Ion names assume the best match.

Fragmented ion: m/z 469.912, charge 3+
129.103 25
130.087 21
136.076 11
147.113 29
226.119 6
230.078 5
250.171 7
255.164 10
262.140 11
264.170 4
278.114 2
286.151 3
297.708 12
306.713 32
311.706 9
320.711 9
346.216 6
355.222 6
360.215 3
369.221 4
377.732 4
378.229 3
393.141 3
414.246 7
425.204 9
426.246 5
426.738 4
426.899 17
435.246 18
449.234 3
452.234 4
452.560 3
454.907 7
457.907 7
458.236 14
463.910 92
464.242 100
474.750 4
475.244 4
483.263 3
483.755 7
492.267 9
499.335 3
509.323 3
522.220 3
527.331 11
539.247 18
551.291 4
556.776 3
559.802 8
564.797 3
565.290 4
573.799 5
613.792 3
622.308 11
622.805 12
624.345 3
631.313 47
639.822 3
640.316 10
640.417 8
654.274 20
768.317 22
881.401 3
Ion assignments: 147.113 y1 +K; 262.140 y2 +D; 425.204 y3 +Y; 539.247 y4 +N; 654.274 y5 +D; 768.317 y6 +N; 881.401 y7 +L; 426.899 y10+++ +RKL; 286.151 b2 +ER; 414.246 b3 +K; 527.331 b4 +L; 264.170 b4++; 640.417 b5 +L; 320.711 b5++; 377.732 b6++ +N; 435.246 b7++ +D; 492.267 b8++ +N; 573.799 b9++ +Y; 631.313 b10++ +D; 129.103 y1-H2O; 130.087 y1-NH3; 522.220 y4-NH3; 509.323 b4-H2O; 255.164 b4-H2O++; 311.706 b5-H2O++; 369.221 b6-NH3++; 483.263 b8-H2O++; 483.755 b8-NH3++; 564.797 b9-H2O++; 565.290 b9-NH3++; 622.308 b10-H2O++; 622.805 b10-NH3++; 499.335 a4; 463.910 precursor-H2O+++; 464.242 precursor-NH3+++; 230.078 internal-ND; 278.114 internal-NY; 393.141 internal-DNY; 136.076 imm(Y)
Rank 1: ERKLLNDNYDK
Chance of being right: 0.99
Theoretical neutral mass: 1406.7154 Da
Bond coverage: 10 of 10
Neutral mass: 1406.714 Da
Stretches of unproven order: none

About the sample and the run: Sample conditions: run type: standard. The peptide ions were fragmented by HCD. Sample: chemically synthesised peptides.